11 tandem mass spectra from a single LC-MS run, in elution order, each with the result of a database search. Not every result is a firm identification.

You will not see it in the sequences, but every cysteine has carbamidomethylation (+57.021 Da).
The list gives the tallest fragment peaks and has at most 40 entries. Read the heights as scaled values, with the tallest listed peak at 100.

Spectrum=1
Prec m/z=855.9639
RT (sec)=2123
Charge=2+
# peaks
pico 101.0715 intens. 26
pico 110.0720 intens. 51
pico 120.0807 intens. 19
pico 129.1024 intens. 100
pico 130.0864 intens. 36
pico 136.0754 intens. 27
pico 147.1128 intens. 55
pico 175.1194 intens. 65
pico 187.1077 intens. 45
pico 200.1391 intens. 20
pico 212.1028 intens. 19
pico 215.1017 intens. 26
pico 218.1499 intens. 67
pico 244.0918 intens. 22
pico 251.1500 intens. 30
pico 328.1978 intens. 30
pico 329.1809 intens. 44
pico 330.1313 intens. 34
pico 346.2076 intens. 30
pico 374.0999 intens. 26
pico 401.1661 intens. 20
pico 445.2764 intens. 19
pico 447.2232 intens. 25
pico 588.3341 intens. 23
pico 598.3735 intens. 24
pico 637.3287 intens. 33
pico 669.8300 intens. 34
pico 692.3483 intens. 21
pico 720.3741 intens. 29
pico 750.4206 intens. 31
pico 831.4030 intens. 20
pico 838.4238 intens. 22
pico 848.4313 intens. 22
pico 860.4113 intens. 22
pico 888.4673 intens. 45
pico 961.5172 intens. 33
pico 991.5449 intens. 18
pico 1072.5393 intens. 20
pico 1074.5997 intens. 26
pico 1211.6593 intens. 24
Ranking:
1. KEELHLLQGSMVQAK (0.99)
Annotation:
y1+: 147.11
y2+: 218.15
y3+: 346.21
y4+: 445.28
y7+: 720.37
y8+: 848.43
y9+: 961.52
y10+: 1074.60
y11+: 1211.66
b5+: 637.33
b6+: 750.42
b8+: 991.54
y1-H2O+: 129.10
y1-NH3+: 130.09
y2-H2O+: 200.14
y3-H2O+: 328.20
y3-NH3+: 329.18
y8-NH3+: 831.40
internal LH: 251.15
imm(Q): 101.07
imm(H): 110.07

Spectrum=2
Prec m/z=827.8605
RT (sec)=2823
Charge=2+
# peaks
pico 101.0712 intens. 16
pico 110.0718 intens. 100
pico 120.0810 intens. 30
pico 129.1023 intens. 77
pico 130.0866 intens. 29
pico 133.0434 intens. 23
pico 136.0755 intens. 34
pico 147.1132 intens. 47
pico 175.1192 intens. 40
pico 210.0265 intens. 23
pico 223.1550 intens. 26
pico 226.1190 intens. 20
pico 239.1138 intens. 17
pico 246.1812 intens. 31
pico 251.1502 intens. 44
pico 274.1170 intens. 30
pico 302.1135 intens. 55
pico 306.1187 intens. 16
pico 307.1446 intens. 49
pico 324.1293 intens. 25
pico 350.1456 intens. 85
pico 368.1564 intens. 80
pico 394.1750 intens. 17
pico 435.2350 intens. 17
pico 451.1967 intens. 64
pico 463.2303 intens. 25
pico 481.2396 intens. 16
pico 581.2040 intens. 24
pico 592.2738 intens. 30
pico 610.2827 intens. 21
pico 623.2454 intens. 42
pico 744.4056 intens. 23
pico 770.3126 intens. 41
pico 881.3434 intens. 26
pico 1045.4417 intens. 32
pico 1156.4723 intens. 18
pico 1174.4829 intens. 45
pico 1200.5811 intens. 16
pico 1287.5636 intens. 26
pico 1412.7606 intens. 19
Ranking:
1. ETHLEFQFGDGSCK (0.99)
Annotation:
y1+: 147.11
y2+: 307.14
y3+: 394.18
y4+: 451.20
y6+: 623.25
y7+: 770.31
y9+: 1045.44
y10+: 1174.48
y11+: 1287.56
b3+: 368.16
b4+: 481.24
b5+: 610.28
y1-H2O+: 129.10
y1-NH3+: 130.09
y8-NH3+: 881.34
y10-H2O+: 1156.47
b3-H2O+: 350.15
b4-H2O+: 463.23
b5-H2O+: 592.27
internal HL-CO: 223.16
internal TH: 239.11
internal HL: 251.15
imm(Q): 101.07
imm(H): 110.07
imm(F): 120.08
imm(C(cam)): 133.04

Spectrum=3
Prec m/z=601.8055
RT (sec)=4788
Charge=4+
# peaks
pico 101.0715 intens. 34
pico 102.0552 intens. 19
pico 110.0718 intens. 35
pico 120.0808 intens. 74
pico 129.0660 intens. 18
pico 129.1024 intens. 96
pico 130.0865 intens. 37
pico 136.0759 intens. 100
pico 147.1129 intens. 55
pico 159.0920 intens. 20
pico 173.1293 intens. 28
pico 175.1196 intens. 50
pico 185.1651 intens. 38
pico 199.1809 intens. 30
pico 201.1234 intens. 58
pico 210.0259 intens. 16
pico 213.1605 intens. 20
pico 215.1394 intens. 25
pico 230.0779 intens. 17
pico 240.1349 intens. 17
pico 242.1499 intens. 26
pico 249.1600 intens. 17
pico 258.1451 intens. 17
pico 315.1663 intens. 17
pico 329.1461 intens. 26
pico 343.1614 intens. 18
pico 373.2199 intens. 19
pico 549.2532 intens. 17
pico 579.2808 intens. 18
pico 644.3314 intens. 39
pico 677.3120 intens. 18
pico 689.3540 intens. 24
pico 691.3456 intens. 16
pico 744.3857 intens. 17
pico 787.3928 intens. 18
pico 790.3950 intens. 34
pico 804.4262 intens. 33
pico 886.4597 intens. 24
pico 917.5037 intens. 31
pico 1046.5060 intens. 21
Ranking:
1. VNDLVGTSMTVLQEQQQKEEK (0.90)
Annotation:
y1+: 147.11
y8+: 1046.51
y10++: 644.33
y12++: 744.39
b3+: 329.15
y1-H2O+: 129.10
y1-NH3+: 130.09
y2-H2O+: 258.15
y9-NH3++: 579.28
imm(Q): 101.07
imm(E): 102.06

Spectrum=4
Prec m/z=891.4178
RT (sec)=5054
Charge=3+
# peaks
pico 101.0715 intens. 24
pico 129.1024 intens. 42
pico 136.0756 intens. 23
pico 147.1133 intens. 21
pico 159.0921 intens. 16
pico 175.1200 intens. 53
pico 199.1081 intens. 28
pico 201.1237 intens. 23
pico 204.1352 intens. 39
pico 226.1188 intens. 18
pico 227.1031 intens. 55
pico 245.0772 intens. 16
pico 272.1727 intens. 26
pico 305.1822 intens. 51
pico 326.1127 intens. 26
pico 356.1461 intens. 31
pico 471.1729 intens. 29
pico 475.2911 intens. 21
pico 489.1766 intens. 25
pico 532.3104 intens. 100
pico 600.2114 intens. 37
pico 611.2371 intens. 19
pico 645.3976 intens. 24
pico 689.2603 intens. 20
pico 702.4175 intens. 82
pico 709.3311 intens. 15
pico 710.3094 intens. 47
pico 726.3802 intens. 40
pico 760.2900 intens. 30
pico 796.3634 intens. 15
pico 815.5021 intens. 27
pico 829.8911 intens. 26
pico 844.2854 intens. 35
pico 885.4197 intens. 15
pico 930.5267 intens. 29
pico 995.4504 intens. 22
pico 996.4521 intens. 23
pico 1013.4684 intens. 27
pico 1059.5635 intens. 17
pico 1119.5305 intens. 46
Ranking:
1. QGPSSGNVSAQPEEDEEDLGIGGLTGK selected as M+1 (0.90)
Annotation:
y1+: 147.11
y2+: 204.14
y3+: 305.18
y5+: 475.29
y6+: 532.31
y7+: 645.40
y8+: 702.42
y9+: 815.50
y10+: 930.53
y11+: 1059.56
y16++: 829.89
b10+: 885.42
b11+: 1013.47
y1-H2O+: 129.10
y4-NH3++: 201.12
b7-NH3+: 611.24
b8-H2O+: 709.33
b8-NH3+: 710.31
b9-H2O+: 796.36
b11-H2O+: 995.45
b11-NH3+: 996.45
a1+: 101.07
internal PE-CO: 199.11
internal QP: 226.12
internal PE: 227.10
internal ED: 245.08
internal PEE: 356.15
internal PEED: 471.17

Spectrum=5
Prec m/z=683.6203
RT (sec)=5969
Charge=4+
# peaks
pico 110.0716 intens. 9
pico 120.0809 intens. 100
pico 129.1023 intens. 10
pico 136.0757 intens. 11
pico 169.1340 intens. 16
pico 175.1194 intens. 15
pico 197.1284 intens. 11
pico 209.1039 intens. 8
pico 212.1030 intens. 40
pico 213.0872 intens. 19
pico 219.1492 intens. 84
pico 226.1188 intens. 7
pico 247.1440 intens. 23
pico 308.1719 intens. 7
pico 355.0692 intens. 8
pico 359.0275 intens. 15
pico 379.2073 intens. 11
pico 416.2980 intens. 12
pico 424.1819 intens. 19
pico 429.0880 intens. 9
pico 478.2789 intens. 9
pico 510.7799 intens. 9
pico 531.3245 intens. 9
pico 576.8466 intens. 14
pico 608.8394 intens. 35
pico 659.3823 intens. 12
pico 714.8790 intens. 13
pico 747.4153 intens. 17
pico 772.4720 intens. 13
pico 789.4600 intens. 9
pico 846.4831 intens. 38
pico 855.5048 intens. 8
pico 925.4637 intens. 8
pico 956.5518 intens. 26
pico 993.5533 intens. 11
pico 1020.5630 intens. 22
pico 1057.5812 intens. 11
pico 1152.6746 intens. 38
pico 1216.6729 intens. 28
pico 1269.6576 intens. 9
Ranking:
1. VFGPTIVAHAVPNPDPVTM[+15.9949]LQDIKR (0.90)
Annotation:
y1+: 175.12
y3+: 416.30
y4+: 531.32
y5+: 659.38
y6+: 772.47
y8++: 510.78
y10+: 1216.67
y10++: 608.84
y12++: 714.88
b2+: 247.14
b10+: 993.55
y7-CH4SO+: 855.50
y8-CH4SO+: 956.55
y10-CH4SO+: 1152.67
a2+: 219.15
internal VP-CO: 169.13
internal VP: 197.13
internal AH: 209.10
internal PN: 212.10
internal PD: 213.09
internal VAH: 308.17
internal VAHA: 379.21
internal PNPD: 424.18
imm(H): 110.07
imm(F): 120.08

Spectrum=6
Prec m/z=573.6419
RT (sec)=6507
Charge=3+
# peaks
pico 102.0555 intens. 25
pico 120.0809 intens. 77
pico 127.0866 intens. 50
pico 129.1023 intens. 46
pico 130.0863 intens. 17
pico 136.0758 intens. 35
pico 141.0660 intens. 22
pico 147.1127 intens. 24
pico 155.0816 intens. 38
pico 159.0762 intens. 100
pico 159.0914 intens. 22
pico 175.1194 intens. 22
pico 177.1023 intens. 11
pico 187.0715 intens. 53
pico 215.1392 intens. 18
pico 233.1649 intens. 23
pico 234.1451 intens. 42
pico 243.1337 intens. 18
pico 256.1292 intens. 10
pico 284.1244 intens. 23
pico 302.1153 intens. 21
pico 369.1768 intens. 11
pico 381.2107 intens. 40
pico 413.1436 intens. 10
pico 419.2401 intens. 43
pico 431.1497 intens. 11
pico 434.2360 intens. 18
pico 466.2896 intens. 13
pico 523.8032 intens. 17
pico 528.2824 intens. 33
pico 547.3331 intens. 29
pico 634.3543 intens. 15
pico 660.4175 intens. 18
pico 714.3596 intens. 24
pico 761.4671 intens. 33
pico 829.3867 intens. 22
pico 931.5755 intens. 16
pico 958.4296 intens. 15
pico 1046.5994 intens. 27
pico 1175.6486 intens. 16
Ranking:
1. GPEFLEN[+0.9840]GITLKPFR (0.99)
Annotation:
y1+: 175.12
y3+: 419.24
y4+: 547.33
y5+: 660.42
y6+: 761.47
y8+: 931.58
y8++: 466.29
y9+: 1046.60
y9++: 523.80
y10+: 1175.65
b2+: 155.08
b3+: 284.12
a2+: 127.09
a3+: 256.13
imm(E): 102.06
imm(F): 120.08

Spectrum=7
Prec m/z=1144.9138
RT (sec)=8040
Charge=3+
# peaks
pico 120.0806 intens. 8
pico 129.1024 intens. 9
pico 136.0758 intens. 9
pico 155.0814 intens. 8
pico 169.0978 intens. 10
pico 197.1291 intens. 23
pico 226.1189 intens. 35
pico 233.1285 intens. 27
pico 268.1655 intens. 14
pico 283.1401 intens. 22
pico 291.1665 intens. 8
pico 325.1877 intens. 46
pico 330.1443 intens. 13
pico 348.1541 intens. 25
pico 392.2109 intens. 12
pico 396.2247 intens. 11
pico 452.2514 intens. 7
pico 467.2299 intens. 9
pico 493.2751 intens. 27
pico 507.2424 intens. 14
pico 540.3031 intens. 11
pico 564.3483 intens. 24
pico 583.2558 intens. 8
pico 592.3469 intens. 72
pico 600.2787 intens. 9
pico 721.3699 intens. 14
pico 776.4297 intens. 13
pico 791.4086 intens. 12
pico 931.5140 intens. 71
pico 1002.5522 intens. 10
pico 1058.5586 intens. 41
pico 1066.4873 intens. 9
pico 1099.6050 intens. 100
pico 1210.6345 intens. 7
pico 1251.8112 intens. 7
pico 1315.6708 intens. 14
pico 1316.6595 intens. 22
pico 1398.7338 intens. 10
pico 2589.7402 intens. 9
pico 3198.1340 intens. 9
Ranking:
1. PVAPQVPSPGGAPGQGPYPYSLSEPAPLTLDTSGK (0.90)
Annotation:
y3+: 291.17
y4+: 392.21
y5+: 507.24
y7+: 721.37
y9+: 931.51
y10+: 1002.55
y11+: 1099.61
y13+: 1315.67
b2+: 197.13
b3+: 268.17
b5+: 493.28
b6+: 592.35
b8+: 776.43
b12+: 1058.56
y1-H2O+: 129.10
y12-H2O+: 1210.63
a6+: 564.35
internal PG: 155.08
internal AP: 169.10
internal PQ: 226.12
internal PGQ: 283.14
internal PQV: 325.19
internal PYS-H2O: 330.14
internal PYS: 348.15
internal VAPQ: 396.22
internal PLTLD: 540.30
internal PGQGPY: 600.28
imm(Y): 136.08

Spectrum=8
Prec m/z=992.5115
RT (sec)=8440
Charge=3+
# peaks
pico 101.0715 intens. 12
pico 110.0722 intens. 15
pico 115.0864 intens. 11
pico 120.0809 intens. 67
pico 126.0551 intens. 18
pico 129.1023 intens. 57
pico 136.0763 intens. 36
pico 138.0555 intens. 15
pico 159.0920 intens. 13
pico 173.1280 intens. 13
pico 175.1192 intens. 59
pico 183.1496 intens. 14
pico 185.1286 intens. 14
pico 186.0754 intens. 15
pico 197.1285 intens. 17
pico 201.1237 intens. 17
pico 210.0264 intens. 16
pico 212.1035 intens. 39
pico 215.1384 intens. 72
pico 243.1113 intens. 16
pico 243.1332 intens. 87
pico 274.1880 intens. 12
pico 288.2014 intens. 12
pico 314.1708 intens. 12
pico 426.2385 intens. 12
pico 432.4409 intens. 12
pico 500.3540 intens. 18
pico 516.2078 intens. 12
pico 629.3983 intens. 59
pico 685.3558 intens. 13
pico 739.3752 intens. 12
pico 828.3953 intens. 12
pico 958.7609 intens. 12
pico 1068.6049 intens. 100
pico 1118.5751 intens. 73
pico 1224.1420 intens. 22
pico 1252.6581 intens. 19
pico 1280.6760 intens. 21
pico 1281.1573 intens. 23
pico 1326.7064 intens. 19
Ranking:
1. LEATGGPIPQRWEN[+0.9840]VEEPNLDELLVR (0.35)
2. LEATGGPIPQRWENVEEPNLDELLVR selected as M+1 (0.35)
3. LEATGGPIPQ[+0.9840]RWENVEEPNLDELLVR (0.15)
Annotation for the first candidate:
y1+: 175.12
y2+: 274.19
y4+: 500.35
y5+: 629.40
y9+: 1068.60
y11+: 1326.71
y20++: 1224.14
y21++: 1252.66
y22++: 1281.16
b2+: 243.13
b3+: 314.17
a2+: 215.14
internal PN: 212.10
imm(Q): 101.07
imm(W): 159.09

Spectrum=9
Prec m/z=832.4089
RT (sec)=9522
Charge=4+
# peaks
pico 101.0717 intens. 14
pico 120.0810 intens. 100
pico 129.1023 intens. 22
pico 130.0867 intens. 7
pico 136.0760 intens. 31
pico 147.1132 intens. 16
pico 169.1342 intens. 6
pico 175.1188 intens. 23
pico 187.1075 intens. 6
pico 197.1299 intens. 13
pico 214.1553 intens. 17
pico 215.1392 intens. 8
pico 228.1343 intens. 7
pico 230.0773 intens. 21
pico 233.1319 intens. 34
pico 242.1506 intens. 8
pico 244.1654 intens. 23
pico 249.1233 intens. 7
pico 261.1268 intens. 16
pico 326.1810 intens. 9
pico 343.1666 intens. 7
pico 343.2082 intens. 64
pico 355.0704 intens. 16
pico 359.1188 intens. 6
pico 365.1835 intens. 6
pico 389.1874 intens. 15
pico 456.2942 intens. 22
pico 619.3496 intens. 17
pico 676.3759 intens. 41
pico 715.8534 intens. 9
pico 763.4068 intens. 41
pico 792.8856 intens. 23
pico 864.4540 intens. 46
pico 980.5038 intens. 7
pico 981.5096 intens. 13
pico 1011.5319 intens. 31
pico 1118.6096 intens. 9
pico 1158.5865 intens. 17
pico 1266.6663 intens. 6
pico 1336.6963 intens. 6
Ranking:
1. M[+15.9949]LQTDPTARPTINELLNDEFFTSGYIPAR (0.90)
Annotation:
y1+: 175.12
y3+: 343.21
y4+: 456.29
y5+: 619.35
y6+: 676.38
y7+: 763.41
y8+: 864.45
y9+: 1011.53
y10+: 1158.59
b2+: 261.13
b3+: 389.19
b14++: 792.89
y3-NH3+: 326.18
b2-CH4SO+: 197.13
a2+: 233.13
internal LQ-CO: 214.16
internal TI: 215.14
internal IN: 228.13
internal ND: 230.08
internal LQ: 242.15
internal FT: 249.12
internal NDE: 359.12
imm(Q): 101.07
imm(F): 120.08
imm(Y): 136.08

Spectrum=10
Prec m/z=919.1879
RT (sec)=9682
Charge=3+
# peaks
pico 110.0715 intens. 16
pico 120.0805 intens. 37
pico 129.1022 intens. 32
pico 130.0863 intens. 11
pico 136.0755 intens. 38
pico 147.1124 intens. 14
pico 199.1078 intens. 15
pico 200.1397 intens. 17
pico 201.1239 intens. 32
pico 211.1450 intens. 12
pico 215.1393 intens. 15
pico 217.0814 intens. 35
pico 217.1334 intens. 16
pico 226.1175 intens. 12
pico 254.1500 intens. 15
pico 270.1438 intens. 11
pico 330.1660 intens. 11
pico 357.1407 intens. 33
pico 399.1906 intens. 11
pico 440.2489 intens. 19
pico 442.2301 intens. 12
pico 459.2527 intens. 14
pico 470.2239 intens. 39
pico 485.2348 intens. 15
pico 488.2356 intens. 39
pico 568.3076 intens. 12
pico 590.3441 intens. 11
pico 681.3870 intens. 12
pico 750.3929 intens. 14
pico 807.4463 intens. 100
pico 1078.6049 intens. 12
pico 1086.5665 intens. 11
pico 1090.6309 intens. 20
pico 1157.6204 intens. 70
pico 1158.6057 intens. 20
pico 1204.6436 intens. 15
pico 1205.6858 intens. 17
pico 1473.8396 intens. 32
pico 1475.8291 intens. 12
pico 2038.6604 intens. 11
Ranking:
1. TDISAIPTLQQLGLVNGILPQQGIHK selected as M+1 (0.85)
Annotation:
y1+: 147.11
y7+: 807.45
y10+: 1090.63
y14+: 1473.84
b2+: 217.08
b3+: 330.17
b5+: 488.24
y1-H2O+: 129.10
y1-NH3+: 130.09
b4-H2O+: 399.19
b5-H2O+: 470.22
internal PTLQ: 440.25
internal PTLQQ: 568.31
internal PTLQQL: 681.39
imm(H): 110.07

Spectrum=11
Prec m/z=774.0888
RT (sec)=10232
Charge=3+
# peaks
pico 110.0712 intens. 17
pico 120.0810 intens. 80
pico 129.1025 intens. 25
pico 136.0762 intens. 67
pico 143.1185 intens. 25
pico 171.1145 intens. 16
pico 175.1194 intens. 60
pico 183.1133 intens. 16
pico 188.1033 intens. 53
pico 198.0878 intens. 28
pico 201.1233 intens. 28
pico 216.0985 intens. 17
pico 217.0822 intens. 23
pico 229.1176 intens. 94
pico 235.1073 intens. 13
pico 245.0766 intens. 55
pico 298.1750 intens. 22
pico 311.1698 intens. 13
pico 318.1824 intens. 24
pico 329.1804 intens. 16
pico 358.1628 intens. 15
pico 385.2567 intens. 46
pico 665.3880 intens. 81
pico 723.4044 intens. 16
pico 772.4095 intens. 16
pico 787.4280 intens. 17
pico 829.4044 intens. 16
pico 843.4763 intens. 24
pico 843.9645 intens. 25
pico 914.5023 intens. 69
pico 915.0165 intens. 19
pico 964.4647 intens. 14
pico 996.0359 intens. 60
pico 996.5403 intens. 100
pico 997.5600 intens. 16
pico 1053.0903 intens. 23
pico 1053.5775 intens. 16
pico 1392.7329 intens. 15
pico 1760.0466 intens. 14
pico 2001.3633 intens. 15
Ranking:
1. NTIYAALQDFAQVTLREPLR selected as M+1 (0.90)
Annotation:
y1+: 175.12
y3+: 385.26
y11++: 665.39
y14++: 843.48
y16++: 914.50
y17++: 996.04
b2+: 216.10
b3+: 329.18
b2-H2O+: 198.09
b3-H2O+: 311.17
a2+: 188.10
internal VT-H2O: 183.11
internal VT: 201.12
internal YA: 235.11
imm(F): 120.08
imm(Y): 136.08
y17++ M+1: 996.54

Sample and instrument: Source organism: Homo sapiens. Centrosomes purified from human material in two independent preparations; proteins analysed by nanoLC-MS/MS on a Q Exactive. The peptides come from proteins digested with trypsin. The spectra were recorded with HCD fragmentation.